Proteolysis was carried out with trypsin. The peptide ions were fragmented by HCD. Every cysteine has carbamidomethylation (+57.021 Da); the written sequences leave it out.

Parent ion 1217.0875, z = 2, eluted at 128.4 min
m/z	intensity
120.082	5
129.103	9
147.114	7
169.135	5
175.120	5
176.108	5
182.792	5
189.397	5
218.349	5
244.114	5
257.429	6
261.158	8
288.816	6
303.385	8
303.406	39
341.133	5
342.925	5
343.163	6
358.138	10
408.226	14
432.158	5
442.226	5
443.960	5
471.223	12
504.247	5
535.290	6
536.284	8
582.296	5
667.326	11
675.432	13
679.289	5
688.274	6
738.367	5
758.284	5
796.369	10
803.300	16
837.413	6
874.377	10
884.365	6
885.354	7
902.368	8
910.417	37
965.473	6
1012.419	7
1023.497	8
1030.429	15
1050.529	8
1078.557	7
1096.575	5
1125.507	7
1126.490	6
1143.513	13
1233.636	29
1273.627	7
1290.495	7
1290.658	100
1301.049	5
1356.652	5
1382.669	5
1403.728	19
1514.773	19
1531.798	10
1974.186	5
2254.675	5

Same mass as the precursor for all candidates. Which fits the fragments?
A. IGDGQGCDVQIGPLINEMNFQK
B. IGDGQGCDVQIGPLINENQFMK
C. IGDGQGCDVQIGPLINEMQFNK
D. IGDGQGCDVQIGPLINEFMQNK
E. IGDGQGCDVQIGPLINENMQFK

C.

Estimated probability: 99%
What each peak is: 147.114 y1, 261.158 y2, 408.226 y3, 536.284 y4, 667.326 y5, 796.369 y6, 910.417 y7, 1023.497 y8, 1233.636 y10, 1290.658 y11, 1403.728 y12, 1531.798 y13, 343.163 b4, 471.223 b5, 688.274 b7, 803.300 b8, 902.368 b9, 1030.429 b10, 1143.513 b11, 129.103 y1-H2O, 1273.627 y11-NH3, 1514.773 y13-NH3, 884.365 b9-H2O, 1012.419 b10-H2O, 1125.507 b11-H2O, 1126.490 b11-NH3, 874.377 a9, 358.138 int GDGQ, 432.158 int GCDV, 120.082 F immonium